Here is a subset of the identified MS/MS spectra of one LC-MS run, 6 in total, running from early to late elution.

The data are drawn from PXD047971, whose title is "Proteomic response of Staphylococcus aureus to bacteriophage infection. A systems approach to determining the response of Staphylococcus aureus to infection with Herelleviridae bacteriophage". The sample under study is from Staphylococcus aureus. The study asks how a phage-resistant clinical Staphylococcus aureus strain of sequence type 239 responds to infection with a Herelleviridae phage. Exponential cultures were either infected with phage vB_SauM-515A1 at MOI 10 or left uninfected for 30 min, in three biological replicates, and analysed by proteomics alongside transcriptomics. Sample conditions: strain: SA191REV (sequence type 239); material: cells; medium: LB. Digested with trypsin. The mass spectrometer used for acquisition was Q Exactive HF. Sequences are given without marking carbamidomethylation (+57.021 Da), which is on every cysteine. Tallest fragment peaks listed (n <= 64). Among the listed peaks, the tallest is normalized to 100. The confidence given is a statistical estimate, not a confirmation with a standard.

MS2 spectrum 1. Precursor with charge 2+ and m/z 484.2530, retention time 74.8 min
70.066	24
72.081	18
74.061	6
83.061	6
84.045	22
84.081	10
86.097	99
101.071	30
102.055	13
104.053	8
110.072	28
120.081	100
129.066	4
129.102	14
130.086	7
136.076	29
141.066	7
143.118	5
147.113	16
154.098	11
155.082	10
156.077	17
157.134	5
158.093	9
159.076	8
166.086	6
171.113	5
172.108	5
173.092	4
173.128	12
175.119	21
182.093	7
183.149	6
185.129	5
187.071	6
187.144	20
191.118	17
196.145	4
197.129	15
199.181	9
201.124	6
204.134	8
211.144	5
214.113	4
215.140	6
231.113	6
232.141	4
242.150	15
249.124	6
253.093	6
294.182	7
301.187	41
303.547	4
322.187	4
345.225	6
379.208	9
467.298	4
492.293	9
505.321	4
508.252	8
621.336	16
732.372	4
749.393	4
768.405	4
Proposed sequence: AFQIEFGR [0.99]
Molecular formula: C45H66N12O12; Theoretical neutral mass: 966.4923 Da; Precursor error: -0.9 ppm; Explained intensity: 43%; Measured neutral mass: 966.491 Da; Residues the ladder does not order: A1-F2
Ion assignments: 175.119 -> y1, 232.141 -> y2, 379.208 -> y3, 508.252 -> y4, 621.336 -> y5, 749.393 -> y6, 158.093 -> y1-NH3, 732.372 -> y6-NH3, 191.118 -> a2, 84.045 -> imm. E-H2O, 86.097 -> imm. L/I, 101.071 -> imm. Q, 102.055 -> imm. E, 120.081 -> imm. F

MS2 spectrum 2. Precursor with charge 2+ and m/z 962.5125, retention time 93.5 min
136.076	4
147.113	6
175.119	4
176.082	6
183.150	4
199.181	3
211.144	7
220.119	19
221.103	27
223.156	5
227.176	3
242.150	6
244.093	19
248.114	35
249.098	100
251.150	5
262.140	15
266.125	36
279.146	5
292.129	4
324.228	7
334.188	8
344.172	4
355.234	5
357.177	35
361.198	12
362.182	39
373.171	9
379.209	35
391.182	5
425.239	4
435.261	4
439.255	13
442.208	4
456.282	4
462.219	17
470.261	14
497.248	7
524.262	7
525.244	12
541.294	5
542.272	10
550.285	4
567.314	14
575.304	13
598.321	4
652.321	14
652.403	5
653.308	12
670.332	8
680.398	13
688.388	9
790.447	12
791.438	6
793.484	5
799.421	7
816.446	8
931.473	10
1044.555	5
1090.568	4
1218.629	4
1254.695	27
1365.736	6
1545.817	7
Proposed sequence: QHIYQPLIDQLLAEDK [0.99]
Molecular formula: C87H138N22O27; Theoretical neutral mass: 1923.0102 Da; Precursor error: +0.1 ppm; Explained intensity: 82%; Species: Staphylococcus aureus; Measured neutral mass: 1923.010 Da; Residues the ladder does not order: Q1-H2, P6-L7
Ion assignments: 147.113 -> y1, 262.140 -> y2, 391.182 -> y3, 462.219 -> y4, 575.304 -> y5, 688.388 -> y6, 816.446 -> y7, 931.473 -> y8, 1044.555 -> y9, 1254.695 -> y11, 1545.817 -> y13, 266.125 -> b2, 379.209 -> b3, 542.272 -> b4, 670.332 -> b5, 373.171 -> y3-H2O, 799.421 -> y7-NH3, 1365.736 -> y12-NH3, 248.114 -> b2-H2O, 249.098 -> b2-NH3, 361.198 -> b3-H2O, 362.182 -> b3-NH3, 524.262 -> b4-H2O, 525.244 -> b4-NH3, 652.321 -> b5-H2O, 653.308 -> b5-NH3, 1090.568 -> b9-H2O, 1218.629 -> b10-H2O, 183.150 -> internal PL-CO, 199.181 -> internal LI-CO, 211.144 -> internal PL, 223.156 -> internal HI-CO, 227.176 -> internal LI, 242.150 -> internal QL, 244.093 -> internal DQ, 251.150 -> internal HI, 292.129 -> internal YQ, 324.228 -> internal PLI, 355.234 -> internal QLL, 357.177 -> internal IDQ, 439.255 -> internal PLID, 470.261 -> internal LIDQ, 567.314 -> internal PLIDQ, 680.398 -> internal PLIDQL, 136.076 -> imm. Y

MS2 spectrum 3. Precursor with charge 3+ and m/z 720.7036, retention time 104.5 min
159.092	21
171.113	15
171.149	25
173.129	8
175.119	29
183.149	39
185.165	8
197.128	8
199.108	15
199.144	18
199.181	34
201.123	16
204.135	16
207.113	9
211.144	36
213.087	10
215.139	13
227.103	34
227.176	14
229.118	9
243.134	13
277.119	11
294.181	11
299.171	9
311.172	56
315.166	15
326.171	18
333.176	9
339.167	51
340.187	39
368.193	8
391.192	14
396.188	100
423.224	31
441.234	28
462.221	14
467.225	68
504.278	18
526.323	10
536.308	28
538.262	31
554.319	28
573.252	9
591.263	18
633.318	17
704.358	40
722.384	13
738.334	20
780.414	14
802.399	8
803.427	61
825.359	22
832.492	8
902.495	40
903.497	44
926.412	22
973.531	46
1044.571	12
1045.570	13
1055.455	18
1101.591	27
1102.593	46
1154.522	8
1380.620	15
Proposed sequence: IIPLETLPEVETSFEEEGK [0.99]
Molecular formula: C97H154N20O35; Theoretical neutral mass: 2159.0885 Da; Precursor error: +0.2 ppm; Explained intensity: 16%; Measured neutral mass: 2159.089 Da; Residues the ladder does not order: P3-L7, P8-E9, G18-K19
Ion assignments: 204.135 -> y2, 333.176 -> y3, 462.221 -> y4, 591.263 -> y5, 738.334 -> y6, 825.359 -> y7, 926.412 -> y8, 1055.455 -> y9, 1154.522 -> y10, 1380.620 -> y12, 227.176 -> b2, 315.166 -> y3-H2O, 573.252 -> y5-H2O, 199.181 -> a2

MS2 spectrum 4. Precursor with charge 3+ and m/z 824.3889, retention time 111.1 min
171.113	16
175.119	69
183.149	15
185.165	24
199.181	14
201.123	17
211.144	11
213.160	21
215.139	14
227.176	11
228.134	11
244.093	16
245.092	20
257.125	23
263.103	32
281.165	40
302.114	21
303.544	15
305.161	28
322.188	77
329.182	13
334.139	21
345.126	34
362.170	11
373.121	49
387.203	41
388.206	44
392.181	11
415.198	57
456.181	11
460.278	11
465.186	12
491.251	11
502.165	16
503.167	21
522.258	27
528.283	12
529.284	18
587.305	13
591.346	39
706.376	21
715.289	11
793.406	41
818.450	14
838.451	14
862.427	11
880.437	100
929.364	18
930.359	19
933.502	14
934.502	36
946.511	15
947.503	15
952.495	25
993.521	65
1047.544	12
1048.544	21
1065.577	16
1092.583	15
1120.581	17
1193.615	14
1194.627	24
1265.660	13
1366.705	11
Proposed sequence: QDLNEDMTVFDAVLSSDTTTLR [0.90]
Molecular formula: C103H167N27O41S; Theoretical neutral mass: 2470.1533 Da; Precursor error: -3.4 ppm; Explained intensity: 31%; Measured neutral mass: 2470.145 Da; Residues the ladder does not order: Q1-D2, L3-D6, M7-A12, T18-L21
Ion assignments: 175.119 -> y1, 591.346 -> y5, 706.376 -> y6, 793.406 -> y7, 880.437 -> y8, 993.521 -> y9, 1092.583 -> y10, 244.093 -> b2, 715.289 -> b6, 862.427 -> y8-H2O, 929.364 -> b8-H2O, 930.359 -> b8-NH3, 329.182 -> a3, 334.139 -> internal FDA, 362.170 -> internal VFD

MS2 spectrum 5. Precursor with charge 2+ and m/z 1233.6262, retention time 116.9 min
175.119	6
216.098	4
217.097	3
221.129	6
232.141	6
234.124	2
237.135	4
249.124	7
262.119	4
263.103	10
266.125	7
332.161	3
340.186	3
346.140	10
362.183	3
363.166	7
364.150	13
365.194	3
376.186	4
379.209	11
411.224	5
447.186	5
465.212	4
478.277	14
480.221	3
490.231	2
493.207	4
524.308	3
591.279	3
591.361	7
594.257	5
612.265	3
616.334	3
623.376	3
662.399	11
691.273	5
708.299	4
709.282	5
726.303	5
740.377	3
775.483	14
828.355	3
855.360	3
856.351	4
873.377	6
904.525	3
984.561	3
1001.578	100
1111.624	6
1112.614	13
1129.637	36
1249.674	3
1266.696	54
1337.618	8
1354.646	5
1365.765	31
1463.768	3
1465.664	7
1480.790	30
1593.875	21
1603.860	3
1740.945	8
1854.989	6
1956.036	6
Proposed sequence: FDTFTNFLDVHQPELAIVFGR [0.99]
Molecular formula: C116H168N28O32; Theoretical neutral mass: 2465.2379 Da; Precursor error: -0.0 ppm; Explained intensity: 93%; Species: Staphylococcus aureus; Measured neutral mass: 2465.238 Da; Residues the ladder does not order: F1-D2
Ion assignments: 175.119 -> y1, 232.141 -> y2, 379.209 -> y3, 478.277 -> y4, 591.361 -> y5, 662.399 -> y6, 775.483 -> y7, 904.525 -> y8, 1001.578 -> y9, 1129.637 -> y10, 1266.696 -> y11, 1365.765 -> y12, 1480.790 -> y13, 1593.875 -> y14, 1740.945 -> y15, 1854.989 -> y16, 1956.036 -> y17, 263.103 -> b2, 364.150 -> b3, 612.265 -> b5, 726.303 -> b6, 873.377 -> b7, 1337.618 -> b11, 1465.664 -> b12, 362.183 -> y3-NH3, 1111.624 -> y10-H2O, 1112.614 -> y10-NH3, 1249.674 -> y11-NH3, 1463.768 -> y13-NH3, 346.140 -> b3-H2O, 493.207 -> b4-H2O, 594.257 -> b5-H2O, 708.299 -> b6-H2O, 709.282 -> b6-NH3, 855.360 -> b7-H2O, 856.351 -> b7-NH3, 216.098 -> internal TN, 221.129 -> internal TF-CO, 234.124 -> internal NF-CO, 237.135 -> internal VH, 249.124 -> internal TF, 262.119 -> internal NF, 266.125 -> internal HQ, 340.186 -> internal PEL, 363.166 -> internal FTN, 365.194 -> internal VHQ, 376.186 -> internal FLD, 411.224 -> internal PELA, 480.221 -> internal DVHQ, 490.231 -> internal NFLD, 524.308 -> internal PELAI, 623.376 -> internal PELAIV

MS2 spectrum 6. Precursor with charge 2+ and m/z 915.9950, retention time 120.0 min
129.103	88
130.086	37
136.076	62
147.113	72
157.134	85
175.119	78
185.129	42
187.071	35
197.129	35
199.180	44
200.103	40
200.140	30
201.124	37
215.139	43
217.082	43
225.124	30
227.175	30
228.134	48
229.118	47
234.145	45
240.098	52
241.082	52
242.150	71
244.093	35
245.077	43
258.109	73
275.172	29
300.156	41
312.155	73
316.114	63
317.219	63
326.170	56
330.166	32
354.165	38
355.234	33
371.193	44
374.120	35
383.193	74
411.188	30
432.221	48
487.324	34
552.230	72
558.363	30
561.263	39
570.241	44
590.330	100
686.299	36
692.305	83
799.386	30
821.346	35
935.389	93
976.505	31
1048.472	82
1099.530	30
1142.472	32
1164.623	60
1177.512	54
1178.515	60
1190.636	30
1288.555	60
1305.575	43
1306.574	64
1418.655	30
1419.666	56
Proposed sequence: EEGIVLTISADLPFAQK [0.90]
Molecular formula: C83H135N19O27; Theoretical neutral mass: 1829.9775 Da; Precursor error: -1.1 ppm; Explained intensity: 17%; Species: Staphylococcus aureus; Measured neutral mass: 1829.975 Da; Residues the ladder does not order: E1-G3, I4-L6, T7-I8, S9-L12, P13-A15
Ion assignments: 147.113 -> y1, 275.172 -> y2, 590.330 -> y5, 976.505 -> y9, 1190.636 -> y11, 316.114 -> b3, 129.103 -> y1-H2O, 130.086 -> y1-NH3, 241.082 -> b2-H2O, 411.188 -> b4-H2O